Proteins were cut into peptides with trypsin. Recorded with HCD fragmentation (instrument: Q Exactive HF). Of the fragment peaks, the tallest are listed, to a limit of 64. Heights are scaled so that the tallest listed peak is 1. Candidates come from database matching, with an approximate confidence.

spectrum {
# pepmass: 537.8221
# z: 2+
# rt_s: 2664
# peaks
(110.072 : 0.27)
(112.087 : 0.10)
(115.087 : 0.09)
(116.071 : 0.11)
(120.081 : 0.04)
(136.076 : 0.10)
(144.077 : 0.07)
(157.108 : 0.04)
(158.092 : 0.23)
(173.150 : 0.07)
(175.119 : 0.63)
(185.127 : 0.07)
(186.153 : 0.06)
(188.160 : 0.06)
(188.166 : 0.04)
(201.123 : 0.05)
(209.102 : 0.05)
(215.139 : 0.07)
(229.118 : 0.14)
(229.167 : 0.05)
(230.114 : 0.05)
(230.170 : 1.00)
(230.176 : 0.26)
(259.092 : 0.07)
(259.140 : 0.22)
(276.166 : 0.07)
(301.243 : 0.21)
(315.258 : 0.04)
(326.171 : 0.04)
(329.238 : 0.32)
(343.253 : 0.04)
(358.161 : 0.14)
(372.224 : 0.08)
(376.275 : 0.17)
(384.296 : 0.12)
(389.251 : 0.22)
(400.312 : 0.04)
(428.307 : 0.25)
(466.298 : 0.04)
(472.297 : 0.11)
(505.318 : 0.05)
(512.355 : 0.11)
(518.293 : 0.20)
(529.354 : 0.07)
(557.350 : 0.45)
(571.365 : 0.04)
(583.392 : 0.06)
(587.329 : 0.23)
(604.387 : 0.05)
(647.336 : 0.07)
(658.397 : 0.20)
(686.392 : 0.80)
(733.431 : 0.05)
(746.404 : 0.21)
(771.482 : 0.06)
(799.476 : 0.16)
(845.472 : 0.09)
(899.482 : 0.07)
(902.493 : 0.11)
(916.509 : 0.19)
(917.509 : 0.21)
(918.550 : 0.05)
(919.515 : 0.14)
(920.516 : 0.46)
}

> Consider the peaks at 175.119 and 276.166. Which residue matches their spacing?
Observed 101.047, residue mass 101.048, matched to threonine (T).

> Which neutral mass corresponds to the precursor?
From (m/z − 1.00728) × 2 we get 1073.630 Da.

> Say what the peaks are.
175.119: y1 +R
276.166: y2 +T
389.251: y3 +L
518.293: y4 +E
647.336: y5 +E
746.404: y6 +V
329.238: b1 +[+229.1629]-V
428.307: b2 +V
557.350: b3 +E
686.392: b4 +E
799.476: b5 +L
157.108: y1-H2O
158.092: y1-NH3
259.140: y2-NH3
372.224: y3-NH3
301.243: a1
400.312: a2
529.354: a3
658.397: a4
771.482: a5
201.123: int VE-CO
215.139: int LT
229.118: int VE
259.092: int EE
358.161: int VEE
112.087: imm R-NH3
230.170: intact tag

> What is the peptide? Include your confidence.
[+229.1629]-VVEELTR
Confidence in the match: almost certain, 99%

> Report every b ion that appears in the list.
b1, b2, b3, b4 and b5.

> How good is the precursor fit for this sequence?
Theory gives m/z 537.8215; the error is then +1.2 ppm.

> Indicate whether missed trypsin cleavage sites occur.
Missed sites: 0.